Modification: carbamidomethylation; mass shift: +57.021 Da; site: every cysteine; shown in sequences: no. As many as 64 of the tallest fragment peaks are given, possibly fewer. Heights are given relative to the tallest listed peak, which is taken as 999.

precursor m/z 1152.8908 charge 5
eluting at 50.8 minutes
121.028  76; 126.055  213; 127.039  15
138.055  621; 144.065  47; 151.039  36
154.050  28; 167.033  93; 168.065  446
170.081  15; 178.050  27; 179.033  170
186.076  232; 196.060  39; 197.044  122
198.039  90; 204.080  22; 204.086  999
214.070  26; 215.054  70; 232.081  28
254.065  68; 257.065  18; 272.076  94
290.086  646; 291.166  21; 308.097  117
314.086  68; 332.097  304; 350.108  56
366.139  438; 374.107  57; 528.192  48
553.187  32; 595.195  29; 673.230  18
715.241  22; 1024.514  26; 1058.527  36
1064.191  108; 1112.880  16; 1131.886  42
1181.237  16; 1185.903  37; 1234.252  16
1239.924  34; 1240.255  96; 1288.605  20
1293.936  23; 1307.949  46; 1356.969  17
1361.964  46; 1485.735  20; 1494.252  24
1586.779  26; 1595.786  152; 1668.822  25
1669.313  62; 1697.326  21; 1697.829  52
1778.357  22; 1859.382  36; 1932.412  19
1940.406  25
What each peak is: nothing assigned
Top hit: no reliable match
Neutral mass: 5759.418 Da

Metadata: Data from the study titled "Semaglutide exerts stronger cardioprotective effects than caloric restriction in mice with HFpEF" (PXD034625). Taxon: Mus musculus. Experimental condition: material: blood plasma. The protease used was trypsin. These are HCD spectra.